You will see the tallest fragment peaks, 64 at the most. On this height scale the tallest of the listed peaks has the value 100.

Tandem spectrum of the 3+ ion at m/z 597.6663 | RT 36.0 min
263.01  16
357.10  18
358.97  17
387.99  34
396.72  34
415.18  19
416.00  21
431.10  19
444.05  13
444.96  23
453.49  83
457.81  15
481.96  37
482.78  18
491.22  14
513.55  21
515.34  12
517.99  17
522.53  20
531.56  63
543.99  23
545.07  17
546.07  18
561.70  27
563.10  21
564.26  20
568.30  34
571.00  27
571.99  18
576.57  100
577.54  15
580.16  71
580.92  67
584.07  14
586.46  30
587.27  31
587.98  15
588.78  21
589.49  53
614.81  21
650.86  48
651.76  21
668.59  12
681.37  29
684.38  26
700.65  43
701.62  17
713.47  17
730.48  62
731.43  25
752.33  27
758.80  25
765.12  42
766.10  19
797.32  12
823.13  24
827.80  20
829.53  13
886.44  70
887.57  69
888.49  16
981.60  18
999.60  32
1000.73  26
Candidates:
- HSKPNPMLGVQGGIVEK, 99%
Modified residues: none
Elemental formula: C78H131N23O23S
Theoretical neutral mass: 1789.9509 Da
Precursor mass error: +14.6 ppm
Bond coverage: 7 of 16
Observed mass: 1789.977 Da
Order not shown by the fragments: S2-M7, Q11-V15
Fragment annotation: 396.72 b7++ | 415.18 y8++ | 444.05 y9++ | 453.49 b8++ | 481.96 b9++ | 531.56 b10++ | 614.81 y12++ or b12-H2O++ | 730.48 y7+ | 731.43 y7+ isotope | 758.80 b15++ | 823.13 b16++ | 827.80 y16++ | 829.53 y8+ | 886.44 y9+ | 999.60 y10+ | 1000.73 y10+ isotope

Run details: The sample: organism: Azotobacter chroococcum; strain: NCIMB 8003; material: cells. Peptides were produced with trypsin as the protease. Note that the data were acquired on Orbitrap Fusion with CID fragmentation. Fragment masses are of low resolution, good to about 0.5 m/z.